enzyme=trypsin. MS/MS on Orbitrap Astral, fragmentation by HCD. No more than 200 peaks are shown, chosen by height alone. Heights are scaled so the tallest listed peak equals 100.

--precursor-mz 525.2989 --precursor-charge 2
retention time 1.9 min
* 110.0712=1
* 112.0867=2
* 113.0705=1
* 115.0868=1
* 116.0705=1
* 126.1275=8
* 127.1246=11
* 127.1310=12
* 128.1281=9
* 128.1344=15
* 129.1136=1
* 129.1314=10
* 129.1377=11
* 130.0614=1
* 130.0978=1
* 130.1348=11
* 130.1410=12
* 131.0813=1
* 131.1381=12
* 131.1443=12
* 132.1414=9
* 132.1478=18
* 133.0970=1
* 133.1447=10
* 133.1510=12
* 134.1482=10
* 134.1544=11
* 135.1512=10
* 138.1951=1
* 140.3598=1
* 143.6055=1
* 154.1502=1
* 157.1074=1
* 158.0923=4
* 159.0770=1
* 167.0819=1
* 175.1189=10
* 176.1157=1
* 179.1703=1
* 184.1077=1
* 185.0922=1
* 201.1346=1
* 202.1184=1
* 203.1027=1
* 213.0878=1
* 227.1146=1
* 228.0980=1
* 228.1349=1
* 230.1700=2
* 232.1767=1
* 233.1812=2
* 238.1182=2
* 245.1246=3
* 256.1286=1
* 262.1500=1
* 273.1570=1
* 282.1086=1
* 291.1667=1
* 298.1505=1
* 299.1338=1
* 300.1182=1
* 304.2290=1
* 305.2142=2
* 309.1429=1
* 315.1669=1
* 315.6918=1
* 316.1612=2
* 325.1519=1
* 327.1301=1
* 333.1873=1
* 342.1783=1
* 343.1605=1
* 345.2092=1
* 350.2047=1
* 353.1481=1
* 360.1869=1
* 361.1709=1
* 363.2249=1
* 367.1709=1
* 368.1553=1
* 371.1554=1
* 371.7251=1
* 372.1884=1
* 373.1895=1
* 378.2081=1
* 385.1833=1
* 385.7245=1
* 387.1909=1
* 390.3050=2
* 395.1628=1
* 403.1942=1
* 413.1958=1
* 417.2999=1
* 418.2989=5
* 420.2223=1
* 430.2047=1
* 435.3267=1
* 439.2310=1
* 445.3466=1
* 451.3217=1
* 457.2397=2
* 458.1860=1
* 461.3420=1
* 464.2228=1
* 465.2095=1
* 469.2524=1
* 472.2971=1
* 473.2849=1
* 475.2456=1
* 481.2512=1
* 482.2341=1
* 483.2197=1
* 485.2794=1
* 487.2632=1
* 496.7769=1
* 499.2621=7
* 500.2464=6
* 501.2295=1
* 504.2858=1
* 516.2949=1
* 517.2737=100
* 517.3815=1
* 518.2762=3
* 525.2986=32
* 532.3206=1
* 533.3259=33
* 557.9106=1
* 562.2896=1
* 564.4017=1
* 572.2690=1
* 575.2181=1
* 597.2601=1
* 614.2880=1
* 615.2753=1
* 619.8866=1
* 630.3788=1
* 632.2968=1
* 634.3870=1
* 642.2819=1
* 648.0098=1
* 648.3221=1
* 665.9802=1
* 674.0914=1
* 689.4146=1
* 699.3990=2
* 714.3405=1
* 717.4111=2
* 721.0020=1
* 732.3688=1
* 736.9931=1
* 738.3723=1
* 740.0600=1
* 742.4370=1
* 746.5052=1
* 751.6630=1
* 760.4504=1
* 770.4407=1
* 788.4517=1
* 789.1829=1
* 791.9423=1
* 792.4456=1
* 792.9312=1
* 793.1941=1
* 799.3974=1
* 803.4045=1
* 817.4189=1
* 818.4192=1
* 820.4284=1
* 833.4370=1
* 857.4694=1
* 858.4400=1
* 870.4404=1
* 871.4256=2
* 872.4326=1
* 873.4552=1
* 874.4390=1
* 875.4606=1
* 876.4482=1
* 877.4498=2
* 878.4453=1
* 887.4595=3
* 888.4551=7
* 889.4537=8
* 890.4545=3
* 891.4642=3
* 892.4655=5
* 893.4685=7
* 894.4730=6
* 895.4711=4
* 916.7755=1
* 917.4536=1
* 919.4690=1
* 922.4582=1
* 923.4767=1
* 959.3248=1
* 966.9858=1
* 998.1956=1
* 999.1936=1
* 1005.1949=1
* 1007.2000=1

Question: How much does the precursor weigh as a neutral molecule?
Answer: Subtract 1.00728 from the m/z and multiply the result by 2: 1048.583 Da.

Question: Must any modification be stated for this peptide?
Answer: Yes. Present: a TMTpro tag on the N-terminus.

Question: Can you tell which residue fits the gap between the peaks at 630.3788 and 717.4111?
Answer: The residue matching the gap of 87.0323 is serine (S), residue mass 87.0320.

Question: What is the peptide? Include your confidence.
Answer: (+304.21)-IDPSASR
Probability: 99%

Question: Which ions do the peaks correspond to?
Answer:
| m/z | ion |
|---|---|
| 112.0867 | immonium R-NH3 |
| 126.1275 | tag reporter |
| 127.1246 | tag reporter |
| 127.1310 | tag reporter |
| 128.1281 | tag reporter |
| 128.1344 | tag reporter |
| 129.1136 | immonium R |
| 129.1314 | tag reporter |
| 129.1377 | tag reporter |
| 130.1348 | tag reporter |
| 130.1410 | tag reporter |
| 131.0813 | int(SA-CO) |
| 131.1381 | tag reporter |
| 131.1443 | tag reporter |
| 132.1414 | tag reporter |
| 132.1478 | tag reporter |
| 133.1447 | tag reporter |
| 133.1510 | tag reporter |
| 134.1482 | tag reporter |
| 134.1544 | tag reporter |
| 135.1512 | tag reporter |
| 157.1074 | y1-H2O |
| 158.0923 | y1-NH3 |
| 159.0770 | int(SA) |
| 167.0819 | int(PS-H2O) |
| 175.1189 | y1 |
| 185.0922 | int(PS) |
| 213.0878 | int(DP) |
| 238.1182 | int(PSA-H2O) |
| 245.1246 | y2-NH3 |
| 256.1286 | int(PSA) |
| 262.1500 | y2 |
| 282.1086 | int(DPS-H2O) |
| 300.1182 | int(DPS) |
| 305.2142 | whole tag |
| 316.1612 | y3-NH3 |
| 333.1873 | y3 |
| 343.1605 | int(PSAS) |
| 371.1554 | int(DPSA) |
| 390.3050 | a1 |
| 403.1942 | y4-NH3 |
| 418.2989 | b1 |
| 420.2223 | y4 |
| 499.2621 | y5-H2O |
| 500.2464 | y5-NH3 |
| 516.2949 | parent-H2O++ |
| 517.2737 | y5 |
| 518.2762 | y5 isotope |
| 525.2986 | parent++ |
| 533.3259 | b2 |
| 614.2880 | y6-H2O |
| 615.2753 | y6-NH3 |
| 630.3788 | b3 |
| 632.2968 | y6 |
| 689.4146 | a4 |
| 699.3990 | b4-H2O |
| 717.4111 | b4 |
| 760.4504 | a5 |
| 770.4407 | b5-H2O |
| 788.4517 | b5 |
| 857.4694 | b6-H2O |

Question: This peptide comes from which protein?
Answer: Dual specificity mitogen-activated protein kinase kinase 4 (MAP2K4, P45985), residues 275 to 281.

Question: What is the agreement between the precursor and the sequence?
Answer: Expected m/z 525.2992; deviation -0.5 ppm.

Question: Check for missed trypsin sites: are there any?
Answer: None present.